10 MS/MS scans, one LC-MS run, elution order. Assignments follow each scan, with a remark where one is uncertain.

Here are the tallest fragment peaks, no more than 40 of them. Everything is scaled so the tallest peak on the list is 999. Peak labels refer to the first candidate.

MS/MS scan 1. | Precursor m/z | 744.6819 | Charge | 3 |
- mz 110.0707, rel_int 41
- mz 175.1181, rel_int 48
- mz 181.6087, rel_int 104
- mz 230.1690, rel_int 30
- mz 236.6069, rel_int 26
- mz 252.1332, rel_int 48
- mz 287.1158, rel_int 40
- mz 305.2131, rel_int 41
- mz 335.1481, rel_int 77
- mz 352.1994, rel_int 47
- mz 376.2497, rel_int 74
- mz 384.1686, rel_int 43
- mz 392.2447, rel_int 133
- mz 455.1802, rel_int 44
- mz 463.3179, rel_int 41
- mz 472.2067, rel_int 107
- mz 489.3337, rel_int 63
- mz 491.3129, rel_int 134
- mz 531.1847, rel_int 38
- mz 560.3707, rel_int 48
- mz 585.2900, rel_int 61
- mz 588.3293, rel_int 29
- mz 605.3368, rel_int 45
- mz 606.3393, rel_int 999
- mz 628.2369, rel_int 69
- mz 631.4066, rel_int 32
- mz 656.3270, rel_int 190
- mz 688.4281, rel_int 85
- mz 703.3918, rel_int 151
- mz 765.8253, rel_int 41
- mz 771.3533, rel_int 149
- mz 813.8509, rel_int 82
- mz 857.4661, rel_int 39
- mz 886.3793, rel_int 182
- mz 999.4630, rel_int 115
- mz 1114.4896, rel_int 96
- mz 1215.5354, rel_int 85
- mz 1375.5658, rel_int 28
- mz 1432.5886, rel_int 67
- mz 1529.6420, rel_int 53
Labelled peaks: {"Imm-H": 110.0707, "y1": 175.1181, "y3 2+": 236.6069, "internal-PPG": 252.1332, "intact tag": 305.2131, "y2": 335.1481, "b1": 392.2447, "y3-NH3": 455.1802, "a2": 463.3179, "y3": 472.2067, "b2": 491.3129, "internal-PGC[Carbamidomethyl]TD": 531.1847, "y4": 585.2900, "b3-H2O": 588.3293, "b3": 606.3393, "internal-PPGC[Carbamidomethyl]TD": 628.2369, "y5": 656.3270, "b4": 703.3918, "y6": 771.3533, "y14 2+": 813.8509, "b6": 857.4661, "y7": 886.3793, "y8": 999.4630, "y9": 1114.4896, "y10": 1215.5354, "y11": 1375.5658, "y12": 1432.5886, "y13": 1529.6420}
Proposed peptide: [TMTpro]-SVDPPGC[Carbamidomethyl]TDIDDALHC[Carbamidomethyl]R
Probability: 0.99
Matched intensity: 83%
Species: Homo sapiens
Cleavage: one end was not made by the enzyme

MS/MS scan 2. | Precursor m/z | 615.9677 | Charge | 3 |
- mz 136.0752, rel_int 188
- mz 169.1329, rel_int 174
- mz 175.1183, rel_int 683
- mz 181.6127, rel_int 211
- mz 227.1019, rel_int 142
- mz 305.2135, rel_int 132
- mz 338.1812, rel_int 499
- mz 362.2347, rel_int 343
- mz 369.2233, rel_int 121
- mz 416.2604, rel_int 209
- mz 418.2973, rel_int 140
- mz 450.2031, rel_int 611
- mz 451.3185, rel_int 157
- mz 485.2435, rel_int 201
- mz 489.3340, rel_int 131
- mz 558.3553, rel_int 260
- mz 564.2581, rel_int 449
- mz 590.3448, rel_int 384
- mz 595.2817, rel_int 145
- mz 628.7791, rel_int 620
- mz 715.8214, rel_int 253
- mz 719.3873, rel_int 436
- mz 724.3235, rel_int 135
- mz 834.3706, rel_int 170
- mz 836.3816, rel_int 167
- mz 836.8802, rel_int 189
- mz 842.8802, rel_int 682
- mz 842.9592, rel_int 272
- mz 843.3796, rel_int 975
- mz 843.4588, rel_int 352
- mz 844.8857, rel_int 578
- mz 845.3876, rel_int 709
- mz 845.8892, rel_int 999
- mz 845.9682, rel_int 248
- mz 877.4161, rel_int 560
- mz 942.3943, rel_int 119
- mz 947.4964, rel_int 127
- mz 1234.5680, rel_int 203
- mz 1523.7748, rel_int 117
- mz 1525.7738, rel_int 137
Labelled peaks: {"y1": 175.1183, "intact tag": 305.2135, "y3": 416.2604, "b1": 418.2973, "y9 2+": 564.2581, "b3": 590.3448, "y10 2+": 628.7791, "b4": 719.3873, "y7": 877.4161}
Proposed peptide: [TMTpro]-IGDELDSNMELQR and a sodium ion in place of a proton (+21.982 Da), position not fixed by the fragments
Probability: 0.90
Species: Homo sapiens

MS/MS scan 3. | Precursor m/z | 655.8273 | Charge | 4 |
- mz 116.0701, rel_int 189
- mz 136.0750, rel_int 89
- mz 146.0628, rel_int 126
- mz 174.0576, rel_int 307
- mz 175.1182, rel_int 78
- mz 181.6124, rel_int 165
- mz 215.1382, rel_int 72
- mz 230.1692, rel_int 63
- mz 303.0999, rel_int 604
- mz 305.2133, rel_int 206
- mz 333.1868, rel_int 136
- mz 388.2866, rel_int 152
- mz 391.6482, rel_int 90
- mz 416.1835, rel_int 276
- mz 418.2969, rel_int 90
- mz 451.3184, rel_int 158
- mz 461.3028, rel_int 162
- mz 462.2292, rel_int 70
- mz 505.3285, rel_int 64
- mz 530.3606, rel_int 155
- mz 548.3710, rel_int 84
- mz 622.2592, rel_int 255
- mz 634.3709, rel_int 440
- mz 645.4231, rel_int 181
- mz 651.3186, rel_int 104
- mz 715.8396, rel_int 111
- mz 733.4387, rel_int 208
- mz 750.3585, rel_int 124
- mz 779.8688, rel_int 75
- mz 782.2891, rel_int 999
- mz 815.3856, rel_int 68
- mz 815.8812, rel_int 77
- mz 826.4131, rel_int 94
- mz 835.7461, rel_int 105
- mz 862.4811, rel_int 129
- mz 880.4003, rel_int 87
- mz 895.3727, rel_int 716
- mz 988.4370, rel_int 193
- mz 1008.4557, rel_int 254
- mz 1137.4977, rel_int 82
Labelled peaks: {"y1": 116.0701, "intact tag": 305.2133, "b1": 418.2969, "b2": 505.3285, "y2-H2O": 530.3606, "y2": 548.3710, "b3": 634.3709, "y3": 645.4231, "p-H2O 4+": 651.3186, "y10 2+": 715.8396, "b4": 733.4387, "y11 2+": 779.8688, "y12 2+": 815.3856, "y12 2+ iso1": 815.8812, "b5": 862.4811}
Proposed peptide: [TMTpro]-LSEVEEAQEASMETDPK[TMTpro]P with a sodium ion in place of a proton (+21.982 Da); the site is not settled
Probability: 0.90
Species: Homo sapiens

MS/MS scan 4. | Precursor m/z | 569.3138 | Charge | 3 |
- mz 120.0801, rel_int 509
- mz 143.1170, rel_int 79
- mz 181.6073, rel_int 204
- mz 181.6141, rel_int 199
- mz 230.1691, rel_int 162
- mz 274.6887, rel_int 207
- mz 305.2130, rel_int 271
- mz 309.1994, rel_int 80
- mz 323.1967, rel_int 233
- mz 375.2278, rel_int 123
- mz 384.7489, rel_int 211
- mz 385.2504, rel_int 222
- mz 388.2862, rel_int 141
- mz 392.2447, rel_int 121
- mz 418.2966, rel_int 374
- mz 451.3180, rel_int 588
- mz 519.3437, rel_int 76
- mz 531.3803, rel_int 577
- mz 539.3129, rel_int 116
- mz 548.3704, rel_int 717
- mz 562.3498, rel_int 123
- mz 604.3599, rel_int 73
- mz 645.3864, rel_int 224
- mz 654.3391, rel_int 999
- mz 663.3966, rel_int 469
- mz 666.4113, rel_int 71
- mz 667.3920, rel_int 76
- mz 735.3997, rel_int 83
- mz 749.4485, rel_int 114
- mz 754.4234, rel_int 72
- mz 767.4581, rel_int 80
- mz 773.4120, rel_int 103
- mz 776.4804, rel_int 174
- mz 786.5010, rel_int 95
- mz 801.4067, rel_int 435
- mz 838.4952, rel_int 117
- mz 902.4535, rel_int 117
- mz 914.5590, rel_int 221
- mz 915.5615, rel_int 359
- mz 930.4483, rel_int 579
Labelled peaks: {"Imm-F": 120.0801, "intact tag": 305.2130, "y3-H2O 2+": 323.1967, "b1": 392.2447, "y1": 451.3180, "b2": 539.3129, "y3-H2O": 645.3864, "b3": 654.3391, "y3": 663.3966, "a4": 773.4120, "y4": 776.4804, "b4": 801.4067, "a5": 902.4535, "b5": 930.4483}
Proposed peptide: [TMTpro]-SFDFEIET[Dehydrated]K[TMTpro]
Probability: 0.70
Next best: [TMTpro]-SFDFEIE[Dehydrated]TK[TMTpro] [0.20]
Species: Homo sapiens

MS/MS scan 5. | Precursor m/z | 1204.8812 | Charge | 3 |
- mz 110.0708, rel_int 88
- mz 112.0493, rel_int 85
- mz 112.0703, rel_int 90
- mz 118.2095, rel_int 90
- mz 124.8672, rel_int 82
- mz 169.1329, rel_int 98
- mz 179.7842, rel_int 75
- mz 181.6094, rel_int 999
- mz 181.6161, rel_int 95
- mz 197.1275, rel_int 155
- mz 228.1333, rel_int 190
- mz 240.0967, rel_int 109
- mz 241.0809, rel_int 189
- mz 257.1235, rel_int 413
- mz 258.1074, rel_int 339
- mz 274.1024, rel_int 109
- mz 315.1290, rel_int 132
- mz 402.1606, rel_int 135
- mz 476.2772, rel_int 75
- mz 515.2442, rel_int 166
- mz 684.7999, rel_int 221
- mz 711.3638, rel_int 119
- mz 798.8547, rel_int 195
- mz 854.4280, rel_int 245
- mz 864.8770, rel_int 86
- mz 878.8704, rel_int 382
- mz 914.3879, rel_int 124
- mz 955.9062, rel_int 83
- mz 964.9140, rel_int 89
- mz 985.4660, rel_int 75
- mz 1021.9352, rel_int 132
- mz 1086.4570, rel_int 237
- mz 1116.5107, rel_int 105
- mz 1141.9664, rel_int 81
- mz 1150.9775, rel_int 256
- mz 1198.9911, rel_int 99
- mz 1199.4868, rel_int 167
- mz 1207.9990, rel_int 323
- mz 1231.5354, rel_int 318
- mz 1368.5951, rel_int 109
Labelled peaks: {"Imm-H": 110.0708, "internal-PV-CO": 169.1329, "internal-PV": 197.1275, "internal-VQ": 228.1333, "y2-H2O": 257.1235, "y2-NH3": 258.1074, "internal-SGE": 274.1024, "internal-GEQ": 315.1290, "internal-SGEQ": 402.1606, "b2": 476.2772, "b9 2+": 684.7999, "b11 2+": 798.8547, "b5": 854.4280, "b12 2+": 878.8704, "b13 2+": 914.3879, "b14-H2O 2+": 955.9062, "b14 2+": 964.9140, "b6": 985.4660, "b15 2+": 1021.9352, "b16 2+": 1086.4570, "b7": 1116.5107, "b17-H2O 2+": 1141.9664, "b17 2+": 1150.9775, "b18-H2O 2+": 1198.9911, "b18-NH3 2+": 1199.4868, "b18 2+": 1207.9990, "b8": 1231.5354, "b9": 1368.5951}
Proposed peptide: [TMTpro]-GNSYQMMDHLDC[Carbamidomethyl]ATNEENPVISGEQIVQQ at M+1
Probability: 0.98
Matched intensity: 69%
Species: Homo sapiens

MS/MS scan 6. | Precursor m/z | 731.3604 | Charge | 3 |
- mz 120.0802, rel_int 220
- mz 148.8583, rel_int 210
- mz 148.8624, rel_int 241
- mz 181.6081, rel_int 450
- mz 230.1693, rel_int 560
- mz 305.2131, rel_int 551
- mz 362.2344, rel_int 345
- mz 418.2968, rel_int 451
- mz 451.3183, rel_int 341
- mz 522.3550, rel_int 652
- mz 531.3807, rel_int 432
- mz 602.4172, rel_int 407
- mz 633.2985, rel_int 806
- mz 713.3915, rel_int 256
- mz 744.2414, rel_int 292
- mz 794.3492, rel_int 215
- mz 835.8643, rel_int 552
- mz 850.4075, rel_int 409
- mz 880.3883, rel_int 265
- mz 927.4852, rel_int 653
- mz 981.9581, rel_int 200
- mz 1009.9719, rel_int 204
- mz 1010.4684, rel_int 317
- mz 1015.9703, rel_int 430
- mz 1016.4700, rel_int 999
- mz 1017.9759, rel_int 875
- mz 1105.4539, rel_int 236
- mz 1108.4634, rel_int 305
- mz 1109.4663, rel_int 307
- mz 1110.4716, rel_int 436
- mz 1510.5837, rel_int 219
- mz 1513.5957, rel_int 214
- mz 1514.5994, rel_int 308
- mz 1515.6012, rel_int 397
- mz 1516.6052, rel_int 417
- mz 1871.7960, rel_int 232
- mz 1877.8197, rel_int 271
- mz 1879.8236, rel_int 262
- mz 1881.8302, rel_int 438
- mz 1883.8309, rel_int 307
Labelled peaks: {"Imm-F": 120.0802, "intact tag": 305.2131, "b1": 362.2344, "y1": 451.3183, "y2": 522.3550, "y8 2+": 633.2985, "b4": 713.3915, "b6": 927.4852}
Proposed peptide: [TMTpro]-GFGFVDFNSEEDAK[TMTpro] plus a sodium ion in place of a proton (+21.982 Da), site not determined
Probability: 0.40

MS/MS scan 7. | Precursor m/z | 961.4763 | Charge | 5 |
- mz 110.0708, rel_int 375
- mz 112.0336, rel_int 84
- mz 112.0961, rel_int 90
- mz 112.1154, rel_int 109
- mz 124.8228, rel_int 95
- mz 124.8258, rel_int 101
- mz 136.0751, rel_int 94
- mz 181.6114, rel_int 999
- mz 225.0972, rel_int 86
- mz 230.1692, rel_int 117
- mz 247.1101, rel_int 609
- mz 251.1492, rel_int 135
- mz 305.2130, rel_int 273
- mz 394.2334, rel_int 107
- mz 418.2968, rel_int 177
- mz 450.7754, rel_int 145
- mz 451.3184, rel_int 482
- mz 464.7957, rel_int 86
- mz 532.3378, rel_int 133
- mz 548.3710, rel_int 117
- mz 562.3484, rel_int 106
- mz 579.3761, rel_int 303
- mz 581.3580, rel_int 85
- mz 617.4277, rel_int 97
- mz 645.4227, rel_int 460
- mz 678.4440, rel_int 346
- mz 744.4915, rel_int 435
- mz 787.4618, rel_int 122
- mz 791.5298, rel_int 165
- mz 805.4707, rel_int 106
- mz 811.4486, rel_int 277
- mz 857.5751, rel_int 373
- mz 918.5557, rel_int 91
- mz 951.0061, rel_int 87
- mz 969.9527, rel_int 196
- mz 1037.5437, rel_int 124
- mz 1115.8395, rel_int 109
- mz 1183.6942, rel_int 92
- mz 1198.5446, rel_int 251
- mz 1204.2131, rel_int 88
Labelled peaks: {"Imm-H": 110.0708, "Imm-Y": 136.0751, "internal-SH": 225.0972, "internal-HL": 251.1492, "intact tag": 305.2130, "b1": 418.2968, "y1": 451.3184, "y5 2+": 464.7957, "b3": 532.3378, "y2-NH3": 562.3484, "y2": 579.3761, "a4": 617.4277, "b4": 645.4227, "y3": 678.4440, "b5": 744.4915, "y4": 791.5298, "b6": 857.5751, "y13 2+": 951.0061, "b9": 1183.6942}
Proposed peptide: [TMTpro]-LGGIVLPNDGQC[Carbamidomethyl]HLENNM[Oxidation]YTMSHYYDYPSIAHLVQK[TMTpro] at M+1
Probability: 0.45
Next best: [TMTpro]-LGGIVLPNDGQC[Carbamidomethyl]HLENNMYTM[Oxidation]SHYYDYPSIAHLVQK[TMTpro] at M+1 [0.40]
Species: Homo sapiens

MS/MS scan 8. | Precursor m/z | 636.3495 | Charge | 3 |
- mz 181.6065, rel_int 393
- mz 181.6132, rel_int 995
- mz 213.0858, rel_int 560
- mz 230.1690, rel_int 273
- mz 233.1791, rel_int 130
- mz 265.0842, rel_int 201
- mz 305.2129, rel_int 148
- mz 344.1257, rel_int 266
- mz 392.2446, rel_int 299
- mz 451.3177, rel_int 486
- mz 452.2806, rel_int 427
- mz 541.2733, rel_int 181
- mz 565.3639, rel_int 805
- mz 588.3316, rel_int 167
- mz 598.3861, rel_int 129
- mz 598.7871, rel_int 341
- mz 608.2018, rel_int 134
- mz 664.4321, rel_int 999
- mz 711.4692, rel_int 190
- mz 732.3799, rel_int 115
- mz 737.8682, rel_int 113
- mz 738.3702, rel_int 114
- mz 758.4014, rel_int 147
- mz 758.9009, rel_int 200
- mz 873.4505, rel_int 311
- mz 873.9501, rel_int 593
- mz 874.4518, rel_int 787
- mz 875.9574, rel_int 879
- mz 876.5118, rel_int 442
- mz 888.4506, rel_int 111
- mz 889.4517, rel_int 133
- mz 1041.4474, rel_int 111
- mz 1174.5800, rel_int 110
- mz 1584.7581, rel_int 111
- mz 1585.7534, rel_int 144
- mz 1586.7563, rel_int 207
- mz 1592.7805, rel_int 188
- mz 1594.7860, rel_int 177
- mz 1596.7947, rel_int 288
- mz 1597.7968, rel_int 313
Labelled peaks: {"intact tag": 305.2129, "b1": 392.2446, "y1": 451.3177, "y7 2+": 588.3316, "y2": 598.3861, "y3": 711.4692, "b4": 732.3799, "y10 2+": 758.4014, "y10 2+ iso1": 758.9009}
Proposed peptide: [TMTpro]-SPNELVDDLFK[TMTpro] and a sodium ion in place of a proton (+21.982 Da), position not fixed by the fragments
Probability: 0.40

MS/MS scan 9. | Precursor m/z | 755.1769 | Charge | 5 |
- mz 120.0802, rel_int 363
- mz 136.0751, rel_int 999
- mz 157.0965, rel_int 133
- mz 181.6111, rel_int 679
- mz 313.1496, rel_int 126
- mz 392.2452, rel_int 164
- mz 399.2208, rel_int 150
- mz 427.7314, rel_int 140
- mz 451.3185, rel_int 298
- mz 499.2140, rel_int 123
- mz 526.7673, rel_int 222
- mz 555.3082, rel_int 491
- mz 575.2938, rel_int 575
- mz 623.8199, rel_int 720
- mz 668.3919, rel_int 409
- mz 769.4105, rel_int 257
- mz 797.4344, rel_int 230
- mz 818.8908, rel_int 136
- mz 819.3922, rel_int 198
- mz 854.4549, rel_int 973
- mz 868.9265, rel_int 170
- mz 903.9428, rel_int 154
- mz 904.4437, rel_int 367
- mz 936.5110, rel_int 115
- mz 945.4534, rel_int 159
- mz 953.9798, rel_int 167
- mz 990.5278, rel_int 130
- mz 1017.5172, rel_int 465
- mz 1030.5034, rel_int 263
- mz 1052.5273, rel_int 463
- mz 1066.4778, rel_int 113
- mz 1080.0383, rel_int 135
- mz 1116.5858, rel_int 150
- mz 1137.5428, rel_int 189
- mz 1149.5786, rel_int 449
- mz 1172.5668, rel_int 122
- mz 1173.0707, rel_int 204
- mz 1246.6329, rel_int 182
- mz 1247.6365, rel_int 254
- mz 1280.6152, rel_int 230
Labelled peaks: {"Imm-F": 120.0802, "Imm-Y": 136.0751, "internal-PSQ": 313.1496, "b1": 392.2452, "internal-PSQAD": 499.2140, "y9 2+": 526.7673, "b2": 555.3082, "y10 2+": 575.2938, "y11 2+": 623.8199, "b3": 668.3919, "y6": 769.4105, "b4": 797.4344, "b5": 854.4549, "b6": 1017.5172, "y9": 1052.5273, "b7": 1116.5858, "y10": 1149.5786, "y22 2+": 1172.5668, "y22 2+ iso1": 1173.0707, "y11": 1246.6329, "y11 iso1": 1247.6365}
Proposed peptide: [TMTpro]-SYIEGYVPSQADVAVFEAVSSPPPADLC[Carbamidomethyl]HALR with a sodium ion in place of a proton (+21.982 Da) (unlocalised)
Probability: 0.40

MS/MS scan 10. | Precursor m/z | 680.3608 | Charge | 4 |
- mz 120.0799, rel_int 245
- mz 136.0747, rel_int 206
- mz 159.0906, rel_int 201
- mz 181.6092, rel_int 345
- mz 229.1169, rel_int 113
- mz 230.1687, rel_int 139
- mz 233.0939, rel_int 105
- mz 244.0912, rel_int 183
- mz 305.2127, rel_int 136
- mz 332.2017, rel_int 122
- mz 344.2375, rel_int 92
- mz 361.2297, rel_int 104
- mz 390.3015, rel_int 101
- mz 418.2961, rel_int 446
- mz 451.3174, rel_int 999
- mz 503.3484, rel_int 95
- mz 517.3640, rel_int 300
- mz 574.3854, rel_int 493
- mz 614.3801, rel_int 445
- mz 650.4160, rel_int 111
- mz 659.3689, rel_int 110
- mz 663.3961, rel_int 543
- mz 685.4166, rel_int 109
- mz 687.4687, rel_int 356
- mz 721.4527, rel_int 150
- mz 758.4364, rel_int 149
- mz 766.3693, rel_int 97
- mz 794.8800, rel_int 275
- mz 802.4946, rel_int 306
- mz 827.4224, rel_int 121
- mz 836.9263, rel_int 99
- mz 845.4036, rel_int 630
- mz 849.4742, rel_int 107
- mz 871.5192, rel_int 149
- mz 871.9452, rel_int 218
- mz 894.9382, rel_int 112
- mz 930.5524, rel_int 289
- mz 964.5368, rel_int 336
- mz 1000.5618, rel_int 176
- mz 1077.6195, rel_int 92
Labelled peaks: {"Imm-F": 120.0799, "Imm-Y": 136.0747, "internal-LD": 229.1169, "internal-MT": 233.0939, "internal-DQ": 244.0912, "intact tag": 305.2127, "a1": 390.3015, "b1": 418.2961, "y1": 451.3174, "b2": 517.3640, "b3": 574.3854, "y2": 614.3801, "y3": 685.4166, "b4": 687.4687, "y11 2+": 766.3693, "y12 2+": 794.8800, "b5": 802.4946, "y13 2+": 845.4036, "y14 2+": 894.9382, "b6": 930.5524}
Proposed peptide: [TMTpro]-IVGLDQVTGMTETAFGSAYK[TMTpro] with a sodium ion in place of a proton (+21.982 Da) (unlocalised)
Probability: 0.90
Species: Homo sapiens

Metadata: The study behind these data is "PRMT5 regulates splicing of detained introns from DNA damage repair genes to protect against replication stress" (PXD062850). The sample analysed here came from Homo sapiens. Proteins were proteolysed with trypsin. Acquisition: HCD on Orbitrap Eclipse.